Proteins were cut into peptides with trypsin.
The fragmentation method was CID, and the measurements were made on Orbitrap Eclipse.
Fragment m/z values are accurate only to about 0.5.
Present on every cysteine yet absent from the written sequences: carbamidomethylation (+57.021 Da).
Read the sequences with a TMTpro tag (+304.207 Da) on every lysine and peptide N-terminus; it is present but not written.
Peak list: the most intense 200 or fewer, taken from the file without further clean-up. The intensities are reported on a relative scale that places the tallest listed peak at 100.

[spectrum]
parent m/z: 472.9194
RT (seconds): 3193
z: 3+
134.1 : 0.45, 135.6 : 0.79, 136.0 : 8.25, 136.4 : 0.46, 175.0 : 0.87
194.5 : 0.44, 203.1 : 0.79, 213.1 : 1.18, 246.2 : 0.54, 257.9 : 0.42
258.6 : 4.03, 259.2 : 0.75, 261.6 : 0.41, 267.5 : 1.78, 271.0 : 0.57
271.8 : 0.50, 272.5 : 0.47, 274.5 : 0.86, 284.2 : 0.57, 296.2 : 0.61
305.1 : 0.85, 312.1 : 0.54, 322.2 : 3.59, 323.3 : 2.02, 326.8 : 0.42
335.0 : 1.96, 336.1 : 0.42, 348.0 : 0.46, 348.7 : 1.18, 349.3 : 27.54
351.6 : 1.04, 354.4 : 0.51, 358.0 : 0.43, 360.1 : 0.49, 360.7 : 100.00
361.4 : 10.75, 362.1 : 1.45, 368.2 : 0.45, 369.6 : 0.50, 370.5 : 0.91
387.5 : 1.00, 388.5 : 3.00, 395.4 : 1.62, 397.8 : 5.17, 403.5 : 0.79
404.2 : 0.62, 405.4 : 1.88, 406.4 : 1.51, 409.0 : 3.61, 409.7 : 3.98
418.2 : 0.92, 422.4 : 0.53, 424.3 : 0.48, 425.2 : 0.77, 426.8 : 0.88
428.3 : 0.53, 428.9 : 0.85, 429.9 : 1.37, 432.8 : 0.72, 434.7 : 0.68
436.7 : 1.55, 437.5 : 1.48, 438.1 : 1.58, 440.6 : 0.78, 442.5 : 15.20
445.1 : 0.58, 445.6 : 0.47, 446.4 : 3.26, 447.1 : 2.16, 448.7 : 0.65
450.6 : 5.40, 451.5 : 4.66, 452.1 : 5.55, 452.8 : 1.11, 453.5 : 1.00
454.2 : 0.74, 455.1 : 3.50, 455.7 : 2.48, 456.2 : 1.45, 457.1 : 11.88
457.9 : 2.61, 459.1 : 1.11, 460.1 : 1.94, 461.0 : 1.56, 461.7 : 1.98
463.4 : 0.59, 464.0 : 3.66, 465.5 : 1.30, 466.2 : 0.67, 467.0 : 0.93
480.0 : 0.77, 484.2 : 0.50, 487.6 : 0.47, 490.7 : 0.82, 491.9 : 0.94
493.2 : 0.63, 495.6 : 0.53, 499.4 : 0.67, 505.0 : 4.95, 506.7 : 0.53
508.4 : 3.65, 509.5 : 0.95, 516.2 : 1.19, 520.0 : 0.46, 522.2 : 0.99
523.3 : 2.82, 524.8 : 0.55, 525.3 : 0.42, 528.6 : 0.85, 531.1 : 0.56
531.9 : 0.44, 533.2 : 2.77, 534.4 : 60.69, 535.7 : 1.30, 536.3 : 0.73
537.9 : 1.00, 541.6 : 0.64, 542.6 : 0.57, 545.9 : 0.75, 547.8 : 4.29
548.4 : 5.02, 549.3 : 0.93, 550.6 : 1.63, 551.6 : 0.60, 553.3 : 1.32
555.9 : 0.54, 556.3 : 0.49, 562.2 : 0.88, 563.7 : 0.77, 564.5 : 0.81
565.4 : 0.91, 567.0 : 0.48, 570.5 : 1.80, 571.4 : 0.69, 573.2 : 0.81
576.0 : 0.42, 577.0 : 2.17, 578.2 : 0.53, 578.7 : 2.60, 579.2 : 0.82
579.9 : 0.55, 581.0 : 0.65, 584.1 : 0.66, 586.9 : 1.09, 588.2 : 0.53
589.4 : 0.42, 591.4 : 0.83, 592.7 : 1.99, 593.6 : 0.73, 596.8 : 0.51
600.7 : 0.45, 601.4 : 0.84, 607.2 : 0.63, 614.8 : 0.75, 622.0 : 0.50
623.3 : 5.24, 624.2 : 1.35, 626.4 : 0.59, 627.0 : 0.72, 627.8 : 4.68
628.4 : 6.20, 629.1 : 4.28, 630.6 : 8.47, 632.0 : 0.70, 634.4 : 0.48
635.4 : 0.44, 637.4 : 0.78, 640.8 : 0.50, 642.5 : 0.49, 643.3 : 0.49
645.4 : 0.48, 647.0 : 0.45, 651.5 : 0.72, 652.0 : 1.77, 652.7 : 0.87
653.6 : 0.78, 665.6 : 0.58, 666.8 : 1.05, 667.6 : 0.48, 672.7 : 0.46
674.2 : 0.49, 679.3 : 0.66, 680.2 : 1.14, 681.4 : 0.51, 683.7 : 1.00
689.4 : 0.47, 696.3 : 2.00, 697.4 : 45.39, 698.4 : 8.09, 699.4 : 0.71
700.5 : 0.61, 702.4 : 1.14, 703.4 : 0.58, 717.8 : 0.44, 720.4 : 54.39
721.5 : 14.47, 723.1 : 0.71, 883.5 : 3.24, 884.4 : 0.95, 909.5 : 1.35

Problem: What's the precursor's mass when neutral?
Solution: 1415.736 Da. Working: subtract the proton mass 1.00728 from the m/z, then multiply by 3.

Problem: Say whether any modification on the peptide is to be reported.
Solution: No.

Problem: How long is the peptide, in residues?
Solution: Peptide length = 9 residues.

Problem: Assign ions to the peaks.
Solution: 136.0 (imm(Y)); 349.3 (b3++); 360.7 (y6++); 397.8 (b4++); 442.5 (y7++); 505.0 (b6++); 508.4 (y4); 509.5 (y4 iso1); 534.4 (b2); 623.3 (y5); 624.2 (y5 iso1); 697.4 (b3); 698.4 (b3 iso1); 720.4 (y6); 721.5 (y6 iso1); 883.5 (y7); 884.4 (y7 iso1)

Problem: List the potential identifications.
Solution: TQYPDVYAR
Confidence in the match: very strong

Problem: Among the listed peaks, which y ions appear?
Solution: y4, y5, y6 and y7.

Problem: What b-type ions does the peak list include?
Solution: b2, b3, b4 and b6.

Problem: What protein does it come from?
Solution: Cone-rod homeobox protein (Crx, O54751), residues 61 to 69.

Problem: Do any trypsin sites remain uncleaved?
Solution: Count: 0.